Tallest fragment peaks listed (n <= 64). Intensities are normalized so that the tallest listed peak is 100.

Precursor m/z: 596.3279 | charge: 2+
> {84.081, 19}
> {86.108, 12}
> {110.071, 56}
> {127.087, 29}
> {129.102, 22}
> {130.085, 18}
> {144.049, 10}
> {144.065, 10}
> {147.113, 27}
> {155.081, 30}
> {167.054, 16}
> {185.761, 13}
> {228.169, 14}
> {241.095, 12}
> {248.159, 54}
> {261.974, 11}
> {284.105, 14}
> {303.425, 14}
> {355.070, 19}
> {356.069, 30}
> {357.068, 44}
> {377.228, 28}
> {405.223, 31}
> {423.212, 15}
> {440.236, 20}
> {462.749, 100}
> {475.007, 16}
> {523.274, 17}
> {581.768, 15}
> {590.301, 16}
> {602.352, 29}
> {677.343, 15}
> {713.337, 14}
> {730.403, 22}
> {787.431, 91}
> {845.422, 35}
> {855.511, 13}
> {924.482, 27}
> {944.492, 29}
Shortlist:
1. GPLHGGAPSAVTK (0.99)
Molecular formula: C52H86N16O16 | Precursor error: +0.4 ppm | Share of listed intensity explained: 69% | Cleavages seen: 8 of 12 | From protein: Citrate synthase (BATR1942_02320, A0ABM5LU94) | Taxon: Bacillus atrophaeus
Matched peaks:
- y_1, 147.11
- y_2, 248.16
- y_6, 602.35
- y_8, 730.40
- y_9, 787.43
- y_10, 924.48
- y_10++, 462.75
- b_2, 155.08
- b_4, 405.22
- b_7, 590.30
- b_10, 845.42
- b_10++, 423.21
- b_11, 944.49
- b_12++, 523.27
- y_1-H2O, 129.10
- y_1-NH3, 130.09
- a_2, 127.09
- a_4, 377.23
- Imm-K-NH3, 84.08
- Imm-H, 110.07

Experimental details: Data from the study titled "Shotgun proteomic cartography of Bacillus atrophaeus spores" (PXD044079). Source organism: Bacillus atrophaeus ATCC 9372. The sample: strain: ATCC 9372; material: spores; extract: SDS-PAGE single band, trypsin digest. Digestion was done with trypsin. Data were collected on Q Exactive HF.